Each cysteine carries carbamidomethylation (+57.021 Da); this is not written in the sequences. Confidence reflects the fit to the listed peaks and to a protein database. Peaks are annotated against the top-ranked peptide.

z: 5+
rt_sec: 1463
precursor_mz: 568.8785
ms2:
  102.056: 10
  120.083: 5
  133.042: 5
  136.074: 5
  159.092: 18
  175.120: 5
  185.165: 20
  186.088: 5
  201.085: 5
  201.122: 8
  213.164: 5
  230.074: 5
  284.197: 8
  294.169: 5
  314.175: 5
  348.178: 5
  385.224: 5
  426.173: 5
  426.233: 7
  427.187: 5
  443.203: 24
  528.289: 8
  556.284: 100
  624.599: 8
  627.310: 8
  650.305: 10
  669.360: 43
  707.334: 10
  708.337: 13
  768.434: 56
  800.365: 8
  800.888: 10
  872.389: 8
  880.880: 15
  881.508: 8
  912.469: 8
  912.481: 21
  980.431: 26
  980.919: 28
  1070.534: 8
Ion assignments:
  175.12 y1
  912.48 y7
  1070.53 y9
  650.31 y11²⁺
  707.33 y12²⁺
  800.37 y13²⁺
  980.43 y16²⁺
  443.20 b4
  556.28 b5
  669.36 b6
  768.43 b7
  881.51 b8
  294.17 y2-H2O
  426.17 b4-NH3
  528.29 a5
  201.09 AE internal
  284.20 VLA internal
  102.06 immonium E
  120.08 immonium F
  133.04 immonium C(cam)
  159.09 immonium W
Proposed sequence: RGDNLIVLAECWNNDGTPNKFNHR
Reliability: highly likely, 90%
Mods: only the fixed ones
Theoretical neutral mass: 2839.3572 Da
Precursor mass error: -0.4 ppm
Share of listed intensity explained: 69%
Cleavages seen: 11 of 23
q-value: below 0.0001
Neutral mass: 2839.356 Da
Order not fixed by the main ion series: R1-N4, A9-C11, N14-D15, G16-T17, P18-H23

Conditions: Conditions of this sample: organism: Schwanniomyces etchellsii; strain: CECT 11406; material: yeast cells. Digestion of the proteins employed trypsin. These spectra were measured on TripleTOF 6600+.